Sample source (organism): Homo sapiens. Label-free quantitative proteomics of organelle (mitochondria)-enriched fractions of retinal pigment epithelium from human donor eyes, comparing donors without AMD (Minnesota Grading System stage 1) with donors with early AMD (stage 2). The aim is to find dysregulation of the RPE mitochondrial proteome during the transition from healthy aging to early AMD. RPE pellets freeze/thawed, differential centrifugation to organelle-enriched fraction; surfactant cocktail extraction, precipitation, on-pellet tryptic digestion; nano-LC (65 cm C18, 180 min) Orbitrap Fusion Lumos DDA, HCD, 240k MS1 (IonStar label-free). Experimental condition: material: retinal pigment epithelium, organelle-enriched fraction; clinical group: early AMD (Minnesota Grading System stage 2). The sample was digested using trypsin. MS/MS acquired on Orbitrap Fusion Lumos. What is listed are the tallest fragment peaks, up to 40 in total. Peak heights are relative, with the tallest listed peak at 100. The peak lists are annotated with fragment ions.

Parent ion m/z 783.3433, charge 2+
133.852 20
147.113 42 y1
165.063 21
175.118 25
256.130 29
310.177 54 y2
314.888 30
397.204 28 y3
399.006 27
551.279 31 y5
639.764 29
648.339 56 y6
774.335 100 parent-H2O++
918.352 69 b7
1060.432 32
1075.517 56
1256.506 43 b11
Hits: {"ESQC[Carbamidomethyl]RPC[Carbamidomethyl]PPGSYK": "probable"}
Mods: carbamidomethylation on C4 and carbamidomethylation on C7 | Calculated monoisotopic mass: 1564.6762 Da | Precursor mass error: -2.7 ppm | Backbone bonds with an ion: 5 of 12 | Precursor neutral mass: 1564.672 Da